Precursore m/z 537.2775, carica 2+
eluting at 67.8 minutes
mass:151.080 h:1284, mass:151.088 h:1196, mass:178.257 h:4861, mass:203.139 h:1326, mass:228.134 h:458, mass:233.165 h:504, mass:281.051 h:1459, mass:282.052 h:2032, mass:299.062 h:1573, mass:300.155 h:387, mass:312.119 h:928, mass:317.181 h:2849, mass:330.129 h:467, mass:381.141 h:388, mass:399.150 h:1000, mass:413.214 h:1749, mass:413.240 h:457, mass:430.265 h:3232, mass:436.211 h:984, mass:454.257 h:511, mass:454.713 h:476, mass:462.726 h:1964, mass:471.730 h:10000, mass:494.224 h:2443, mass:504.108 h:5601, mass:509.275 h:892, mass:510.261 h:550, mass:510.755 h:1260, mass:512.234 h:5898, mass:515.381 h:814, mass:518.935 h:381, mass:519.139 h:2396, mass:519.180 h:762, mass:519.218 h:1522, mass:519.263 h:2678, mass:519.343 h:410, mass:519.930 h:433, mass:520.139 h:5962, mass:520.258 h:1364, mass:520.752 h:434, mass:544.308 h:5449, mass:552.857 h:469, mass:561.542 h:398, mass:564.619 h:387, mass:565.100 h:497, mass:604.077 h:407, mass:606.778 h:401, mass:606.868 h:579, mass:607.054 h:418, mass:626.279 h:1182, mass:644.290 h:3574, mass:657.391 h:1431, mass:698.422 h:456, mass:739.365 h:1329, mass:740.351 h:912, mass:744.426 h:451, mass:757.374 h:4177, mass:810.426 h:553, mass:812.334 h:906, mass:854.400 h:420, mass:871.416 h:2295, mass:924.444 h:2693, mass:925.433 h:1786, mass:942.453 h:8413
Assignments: 203.139: y_2, 228.134: int(IN), 300.155: y_3-NH3, 312.119: b_3-H2O, 317.181: y_3, 330.129: b_3, 399.150: b_4-H2O, 413.214: int(NLNA), 413.240: y_4-NH3, 430.265: y_4, 512.234: b_5-H2O, 544.308: y_5, 626.279: b_6-H2O, 644.290: b_6, 657.391: y_6, 739.365: b_7-H2O, 740.351: b_7-NH3, 744.426: y_7, 757.374: b_7, 871.416: b_8, 924.444: b_9-H2O, 925.433: b_9-NH3, 942.453: b_9
Plausible peptides:
  EEASINLNAI [99%]
Modifications: none | Mass error: +0.4 ppm | Backbone bonds with an ion: 7 of 9 | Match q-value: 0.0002 | Species: Homo sapiens | Precursor neutral mass: 1072.540 Da | Residues whose order the peaks leave open: E1-A3

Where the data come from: Sample organism: Homo sapiens. Sample preparation did not include digestion with a protease. MS2 spectra: CID, acquired on Orbitrap Fusion Lumos.